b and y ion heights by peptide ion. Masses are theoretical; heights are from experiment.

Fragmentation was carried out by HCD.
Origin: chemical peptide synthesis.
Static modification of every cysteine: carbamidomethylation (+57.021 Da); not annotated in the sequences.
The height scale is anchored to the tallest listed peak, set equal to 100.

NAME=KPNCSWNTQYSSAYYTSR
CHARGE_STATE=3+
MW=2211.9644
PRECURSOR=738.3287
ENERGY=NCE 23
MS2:
mass=1116.489, height=25 <b9>
mass=1097.490, height=70 <y9>
mass=988.431, height=19 <b8>
mass=934.427, height=100 <y8>
mass=887.383, height=23 <b7>
mass=847.394, height=56 <y7>
mass=844.362, height=10 <b14^2>
mass=773.340, height=9 <b6>
mass=762.830, height=10 <b13^2>
mass=760.362, height=37 <y6>
mass=727.312, height=31 <b12^2>
mass=720.823, height=7 <y12^2>
mass=689.325, height=83 <y5>
mass=683.796, height=7 <b11^2>
mass=640.280, height=36 <b10^2>
mass=613.278, height=5 <y10^2>
mass=558.748, height=31 <b9^2>
mass=549.249, height=20 <y9^2>
mass=526.262, height=36 <y4>
mass=494.719, height=27 <b8^2>
mass=363.199, height=8 <y3>
mass=262.151, height=6 <y2>
mass=226.155, height=6 <b2>
mass=175.119, height=5 <y1>

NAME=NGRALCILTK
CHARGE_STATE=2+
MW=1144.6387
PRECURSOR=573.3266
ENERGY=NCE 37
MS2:
mass=999.540, height=11 <b9>
mass=898.493, height=53 <b8>
mass=818.480, height=5 <y7>
mass=785.409, height=100 <b7>
mass=747.443, height=3 <y6>
mass=672.325, height=96 <b6>
mass=634.359, height=5 <y5>
mass=516.305, height=1 <y9^2>
mass=512.294, height=24 <b5>
mass=500.274, height=7 <b9^2>
mass=474.329, height=3 <y4>
mass=449.750, height=2 <b8^2>
mass=399.210, height=4 <b4>
mass=393.208, height=7 <b7^2>
mass=361.245, height=17 <y3>
mass=336.666, height=35 <b6^2>
mass=256.651, height=3 <b5^2>
mass=248.160, height=74 <y2>
mass=172.072, height=2 <b2>
mass=147.113, height=55 <y1>

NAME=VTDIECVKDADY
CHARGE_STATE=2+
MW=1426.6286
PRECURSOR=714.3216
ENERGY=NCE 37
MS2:
mass=999.409, height=8 <y8>
mass=870.366, height=17 <y7>
mass=710.336, height=15 <y6>
mass=614.264, height=21 <y10^2>
mass=611.267, height=68 <y5>
mass=316.150, height=63 <b3>
mass=297.108, height=21 <y2>
mass=201.123, height=100 <b2>
mass=182.081, height=57 <y1>

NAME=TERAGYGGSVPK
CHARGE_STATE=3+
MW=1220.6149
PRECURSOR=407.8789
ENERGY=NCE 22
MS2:
mass=879.396, height=9 <b9>
mass=735.342, height=8 <b7>
mass=678.321, height=32 <b6>
mass=560.791, height=59 <y11^2>
mass=544.309, height=100 <y6>
mass=538.262, height=10 <b11^2>
mass=515.257, height=44 <b5>
mass=496.270, height=44 <y10^2>
mass=487.287, height=30 <y5>
mass=458.236, height=11 <b4>
mass=440.201, height=8 <b9^2>
mass=430.266, height=14 <y4>
mass=396.685, height=9 <b8^2>
mass=387.199, height=8 <b3>
mass=368.175, height=7 <b7^2>
mass=354.190, height=16 <y7^2>
mass=339.664, height=15 <b6^2>
mass=272.658, height=11 <y6^2>
mass=244.166, height=46 <y2>
mass=231.098, height=10 <b2>
mass=194.103, height=5 <b3^2>
mass=147.113, height=11 <y1>

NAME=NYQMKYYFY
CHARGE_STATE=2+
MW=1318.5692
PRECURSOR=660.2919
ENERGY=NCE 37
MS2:
mass=991.434, height=10 <b7>
mass=914.412, height=5 <y6>
mass=828.371, height=41 <b6>
mass=783.371, height=13 <y5>
mass=665.308, height=5 <b5>
mass=655.276, height=2 <y4>
mass=537.213, height=17 <b4>
mass=492.213, height=3 <y3>
mass=406.172, height=99 <b3>
mass=329.150, height=54 <y2>
mass=278.114, height=42 <b2>
mass=182.081, height=100 <y1>

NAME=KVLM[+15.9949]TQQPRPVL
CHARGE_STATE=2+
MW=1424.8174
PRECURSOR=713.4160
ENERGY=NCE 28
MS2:
mass=1198.661, height=44 <y10>
mass=1085.577, height=42 <y9>
mass=938.542, height=74 <y8>
mass=845.455, height=34 <b7>
mass=837.494, height=53 <y7>
mass=709.436, height=26 <y6>
mass=649.368, height=26 <y11^2>
mass=647.869, height=47 <b11^2>
mass=599.834, height=26 <y10^2>
mass=581.377, height=100 <y5>
mass=328.223, height=26 <y3>
mass=228.171, height=19 <b2>

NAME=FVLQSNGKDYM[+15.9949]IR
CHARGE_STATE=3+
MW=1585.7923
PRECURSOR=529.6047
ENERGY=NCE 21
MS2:
mass=1099.520, height=1 <y9>
mass=898.445, height=1 <y7>
mass=720.369, height=7 <y12^2>
mass=713.329, height=1 <y5>
mass=670.835, height=100 <y11^2>
mass=614.293, height=12 <y10^2>
mass=598.302, height=1 <y4>
mass=550.264, height=7 <y9^2>
mass=506.748, height=1 <y8^2>
mass=495.256, height=1 <b9^2>
mass=488.287, height=1 <b4>
mass=449.726, height=1 <y7^2>
mass=360.228, height=2 <b3>
mass=247.144, height=19 <b2>
mass=175.119, height=1 <y1>

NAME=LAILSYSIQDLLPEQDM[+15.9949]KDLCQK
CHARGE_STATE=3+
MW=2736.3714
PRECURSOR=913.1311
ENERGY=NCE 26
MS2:
mass=1407.624, height=49 <y11>
mass=1220.590, height=53 <y20^2>
mass=1164.048, height=100 <y19^2>
mass=1120.532, height=47 <y18^2>
mass=1039.001, height=53 <y17^2>
mass=995.485, height=37 <y16^2>
mass=938.943, height=31 <y15^2>
mass=938.443, height=9 <y7>
mass=874.913, height=22 <y14^2>
mass=817.400, height=11 <y13^2>
mass=760.858, height=11 <y12^2>
mass=748.424, height=10 <b7>
mass=704.316, height=57 <y11^2>
mass=548.286, height=11 <y4>
mass=498.329, height=9 <b5>
mass=435.202, height=6 <y3>
mass=411.297, height=19 <b4>
mass=298.213, height=97 <b3>
mass=275.171, height=6 <y2>
mass=185.128, height=54 <b2>
mass=147.113, height=11 <y1>

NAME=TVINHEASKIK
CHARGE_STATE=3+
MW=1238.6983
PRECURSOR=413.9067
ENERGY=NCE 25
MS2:
mass=812.462, height=3 <y7>
mass=675.404, height=4 <y6>
mass=569.833, height=13 <y10^2>
mass=546.361, height=3 <y5>
mass=520.298, height=100 <y9^2>
mass=475.324, height=2 <y4>
mass=463.756, height=16 <y8^2>
mass=406.735, height=12 <y7^2>
mass=260.197, height=2 <y2>
mass=201.123, height=16 <b2>
mass=147.113, height=7 <y1>

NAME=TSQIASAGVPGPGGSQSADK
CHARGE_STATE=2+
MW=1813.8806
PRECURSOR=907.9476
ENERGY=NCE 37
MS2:
mass=1385.666, height=2 <y16>
mass=1314.628, height=2 <y15>
mass=1227.596, height=2 <y14>
mass=1156.559, height=4 <y13>
mass=1099.538, height=3 <y12>
mass=1000.469, height=100 <y11>
mass=903.417, height=13 <y10>
mass=846.395, height=28 <y9>
mass=749.342, height=4 <y8>
mass=716.357, height=2 <b8>
mass=693.336, height=2 <y16^2>
mass=692.321, height=6 <y7>
mass=635.299, height=7 <y6>
mass=548.267, height=3 <y5>
mass=501.267, height=4 <b5>
mass=430.230, height=6 <b4>
mass=420.209, height=6 <y4>
mass=333.177, height=3 <y3>
mass=317.146, height=16 <b3>
mass=262.140, height=3 <y2>
mass=189.087, height=3 <b2>
mass=147.113, height=2 <y1>

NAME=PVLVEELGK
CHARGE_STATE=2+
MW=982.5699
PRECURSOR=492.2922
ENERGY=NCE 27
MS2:
mass=886.524, height=18 <y8>
mass=837.472, height=1 <b8>
mass=787.456, height=100 <y7>
mass=780.450, height=2 <b7>
mass=674.372, height=30 <y6>
mass=667.366, height=4 <b6>
mass=575.304, height=17 <y5>
mass=538.324, height=2 <b5>
mass=446.261, height=5 <y4>
mass=443.766, height=1 <y8^2>
mass=409.281, height=4 <b4>
mass=394.232, height=1 <y7^2>
mass=317.218, height=7 <y3>
mass=310.213, height=21 <b3>
mass=204.134, height=7 <y2>
mass=197.128, height=73 <b2>
mass=147.113, height=8 <y1>

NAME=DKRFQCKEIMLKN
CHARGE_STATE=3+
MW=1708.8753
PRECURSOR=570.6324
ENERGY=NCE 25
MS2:
mass=789.418, height=59 <b12^2>
mass=747.407, height=11 <y6>
mass=733.884, height=5 <y11^2>
mass=725.371, height=100 <b11^2>
mass=668.829, height=31 <b10^2>
mass=618.364, height=6 <y5>
mass=603.308, height=13 <b9^2>
mass=546.766, height=12 <b8^2>
mass=505.280, height=10 <y4>
mass=482.245, height=20 <b7^2>
mass=418.198, height=4 <b6^2>
mass=374.240, height=7 <y3>
mass=261.156, height=12 <y2>
mass=244.129, height=7 <b2>
mass=133.061, height=56 <y1>

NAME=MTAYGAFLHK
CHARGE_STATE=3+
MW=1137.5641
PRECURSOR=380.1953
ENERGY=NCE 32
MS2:
mass=906.483, height=3 <y8>
mass=835.446, height=41 <y7>
mass=672.383, height=88 <y6>
mass=615.361, height=18 <y5>
mass=544.324, height=25 <y4>
mass=418.227, height=17 <y7^2>
mass=397.256, height=29 <y3>
mass=336.695, height=9 <y6^2>
mass=308.184, height=3 <y5^2>
mass=304.133, height=3 <b3>
mass=284.172, height=100 <y2>
mass=272.666, height=5 <y4^2>
mass=233.095, height=10 <b2>
mass=147.113, height=21 <y1>